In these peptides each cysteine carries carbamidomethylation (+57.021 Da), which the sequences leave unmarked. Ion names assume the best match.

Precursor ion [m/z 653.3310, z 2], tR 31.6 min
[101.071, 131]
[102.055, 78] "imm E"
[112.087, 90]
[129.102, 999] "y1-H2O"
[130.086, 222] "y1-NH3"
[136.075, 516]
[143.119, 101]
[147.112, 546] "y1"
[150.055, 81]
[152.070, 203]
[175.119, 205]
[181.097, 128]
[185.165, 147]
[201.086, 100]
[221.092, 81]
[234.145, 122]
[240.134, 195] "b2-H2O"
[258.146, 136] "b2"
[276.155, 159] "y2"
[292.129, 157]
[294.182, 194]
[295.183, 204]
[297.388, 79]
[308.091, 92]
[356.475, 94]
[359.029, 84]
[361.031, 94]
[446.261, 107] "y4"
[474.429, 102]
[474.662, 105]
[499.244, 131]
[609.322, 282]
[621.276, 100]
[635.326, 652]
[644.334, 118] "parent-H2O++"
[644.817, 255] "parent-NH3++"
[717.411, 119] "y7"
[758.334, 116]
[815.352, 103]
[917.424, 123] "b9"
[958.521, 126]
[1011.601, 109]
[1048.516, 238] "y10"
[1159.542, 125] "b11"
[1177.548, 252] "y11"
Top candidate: KEDTDASLGLEK
Estimated probability: 99%
Modified residues: none
Mass error: +1.1 ppm
Intensity explained: 44%
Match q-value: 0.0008
Measured neutral mass: 1304.647 Da

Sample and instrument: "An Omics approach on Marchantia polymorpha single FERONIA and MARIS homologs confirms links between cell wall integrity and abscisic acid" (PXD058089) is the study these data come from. Sampled organism(s): Marchantia polymorpha. Sample conditions: run type: fraction series; material: thallus with rhizoids; pooled conditions: Tak-1, Tak-2, Mpfer-1, Mpmri-1; extract: strong cation exchange fractionation; fraction: SCX fraction 5. Peptides were produced with trypsin as the protease. Peptides were fragmented with HCD and the spectra were recorded on Q Exactive Plus.